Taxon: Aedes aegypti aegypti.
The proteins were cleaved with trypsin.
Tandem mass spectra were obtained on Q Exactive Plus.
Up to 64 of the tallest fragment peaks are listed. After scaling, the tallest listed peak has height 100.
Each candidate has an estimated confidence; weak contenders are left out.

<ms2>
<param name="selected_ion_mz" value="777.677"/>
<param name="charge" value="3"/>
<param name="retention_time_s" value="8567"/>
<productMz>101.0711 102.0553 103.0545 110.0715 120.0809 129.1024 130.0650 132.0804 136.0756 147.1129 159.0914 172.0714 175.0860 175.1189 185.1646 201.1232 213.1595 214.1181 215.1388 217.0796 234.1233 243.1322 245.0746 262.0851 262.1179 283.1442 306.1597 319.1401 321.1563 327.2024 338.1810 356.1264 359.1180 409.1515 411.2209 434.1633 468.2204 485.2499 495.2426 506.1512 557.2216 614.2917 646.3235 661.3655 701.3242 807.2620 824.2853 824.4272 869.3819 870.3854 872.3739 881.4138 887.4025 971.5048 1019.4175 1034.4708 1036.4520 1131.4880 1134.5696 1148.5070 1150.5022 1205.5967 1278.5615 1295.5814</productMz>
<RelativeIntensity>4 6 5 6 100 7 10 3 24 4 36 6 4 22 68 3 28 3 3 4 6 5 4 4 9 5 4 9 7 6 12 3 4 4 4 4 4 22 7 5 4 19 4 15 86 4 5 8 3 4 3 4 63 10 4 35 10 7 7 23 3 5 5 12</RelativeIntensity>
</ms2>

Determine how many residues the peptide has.
Length: 18 residues.

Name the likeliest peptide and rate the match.
LVNGFDENM[Oxidation]FNFWSEFYR
Confidence in the match: 99%

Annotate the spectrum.
immonium E 102.0553 | immonium F 120.0809 | immonium Y 136.0756 | immonium W 159.0914 | int(NG) 172.0714 | y1 175.1189 | a2 185.1646 | b2 213.1595 | int(VN) 214.1181 | int(SE) 217.0796 | int(FN-CO) 234.1233 | int(DE) 245.0746 | int(NM[Oxidation]) 262.0851 | int(FN) 262.1179 | int(NGF) 319.1401 | y2-NH3 321.1563 | b3 327.2024 | y2 338.1810 | int(DEN) 359.1180 | int(NM[Oxidation]F) 409.1515 | int(NGFD) 434.1633 | y3-NH3 468.2204 | y3 485.2499 | int(DENM[Oxidation]) 506.1512 | y4 614.2917 | b6 646.3235 | y5 701.3242 | b8-NH3 872.3739 | y6 887.4025 | b9-NH3 1019.4175 | y7 1034.4708 | y8-NH3 1131.4880 | y8 1148.5070 | y9-NH3 1278.5615 | y9 1295.5814

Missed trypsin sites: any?
None.